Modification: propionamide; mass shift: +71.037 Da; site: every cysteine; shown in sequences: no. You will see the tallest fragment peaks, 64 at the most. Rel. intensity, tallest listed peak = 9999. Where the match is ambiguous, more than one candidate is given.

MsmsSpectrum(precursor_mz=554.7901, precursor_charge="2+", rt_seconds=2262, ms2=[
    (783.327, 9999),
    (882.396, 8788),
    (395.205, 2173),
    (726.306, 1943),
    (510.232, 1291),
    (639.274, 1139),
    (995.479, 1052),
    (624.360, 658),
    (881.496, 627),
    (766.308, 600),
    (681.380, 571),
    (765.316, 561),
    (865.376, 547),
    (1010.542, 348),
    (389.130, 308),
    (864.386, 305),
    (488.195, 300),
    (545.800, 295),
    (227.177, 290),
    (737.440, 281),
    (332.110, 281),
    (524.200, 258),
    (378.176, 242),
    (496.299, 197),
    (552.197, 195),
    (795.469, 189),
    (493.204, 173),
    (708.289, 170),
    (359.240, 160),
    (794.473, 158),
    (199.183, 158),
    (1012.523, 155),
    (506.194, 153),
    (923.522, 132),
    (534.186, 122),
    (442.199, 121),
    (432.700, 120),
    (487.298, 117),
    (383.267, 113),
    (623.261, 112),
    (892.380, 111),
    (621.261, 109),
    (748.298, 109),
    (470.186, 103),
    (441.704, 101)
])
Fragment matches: 395.205 [y(3)], 510.232 [y(4)], 639.274 [y(5)], 726.306 [y(6)], 783.327 [y(7)], 882.396 [y(8)], 441.704 [y(8)(2+)], 995.479 [y(9)], 227.177 [b(2)], 383.267 [b(4)], 378.176 [y(3)-NH3], 493.204 [y(4)-NH3], 621.261 [y(5)-H2O], 708.289 [y(6)-H2O], 765.316 [y(7)-H2O], 766.308 [y(7)-NH3], 864.386 [y(8)-H2O], 865.376 [y(8)-NH3], 432.700 [y(8)-H2O(2+)], 199.183 [a(2)], 332.110 [internal-SED], 389.130 [internal-GSED]
Best match: LLVGSEDYGR 0.99
Monoisotopic mass: 1107.5560 Da; Error: +8.7 ppm; Backbone bonds with an ion: 7 of 9; Protein: Spectrin alpha chain, non-erythrocytic 1 (SPTAN1, Q13813); Observed mass: 1107.566 Da; Residues the ladder does not order: Y8-R10

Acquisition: Sample origin: Homo sapiens. Recorded for this sample: material: cerebral cortex; clinical group: Alzheimer disease; extract: sarkosyl-insoluble fraction. The sample was digested using trypsin. Instrument: timsTOF Pro.